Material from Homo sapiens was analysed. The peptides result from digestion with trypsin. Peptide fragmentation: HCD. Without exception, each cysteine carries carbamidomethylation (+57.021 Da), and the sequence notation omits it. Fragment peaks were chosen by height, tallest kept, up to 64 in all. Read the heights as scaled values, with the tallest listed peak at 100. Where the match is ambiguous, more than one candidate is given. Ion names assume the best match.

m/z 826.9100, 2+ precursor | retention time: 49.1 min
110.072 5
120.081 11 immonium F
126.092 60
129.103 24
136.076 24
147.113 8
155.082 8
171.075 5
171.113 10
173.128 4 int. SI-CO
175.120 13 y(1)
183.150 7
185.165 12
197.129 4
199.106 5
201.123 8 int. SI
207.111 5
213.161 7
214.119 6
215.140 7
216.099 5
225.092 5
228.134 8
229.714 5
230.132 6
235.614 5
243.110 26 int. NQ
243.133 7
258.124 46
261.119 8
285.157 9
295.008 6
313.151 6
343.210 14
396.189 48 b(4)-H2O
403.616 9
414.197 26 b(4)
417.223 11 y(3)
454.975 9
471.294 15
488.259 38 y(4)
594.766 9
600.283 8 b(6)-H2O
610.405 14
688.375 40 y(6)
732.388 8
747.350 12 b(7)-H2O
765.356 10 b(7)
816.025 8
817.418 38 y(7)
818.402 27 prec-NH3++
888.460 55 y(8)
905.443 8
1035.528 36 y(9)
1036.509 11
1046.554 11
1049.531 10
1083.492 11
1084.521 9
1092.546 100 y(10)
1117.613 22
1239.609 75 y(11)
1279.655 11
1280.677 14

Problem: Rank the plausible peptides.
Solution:
  [Acetyl]-EGGKFGFAESIANQR (confidence 0.95)

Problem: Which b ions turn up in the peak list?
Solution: b4 and b7.

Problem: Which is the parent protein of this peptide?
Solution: Exosome complex component RRP45 (EXOSC9, Q06265), residues 278 to 292.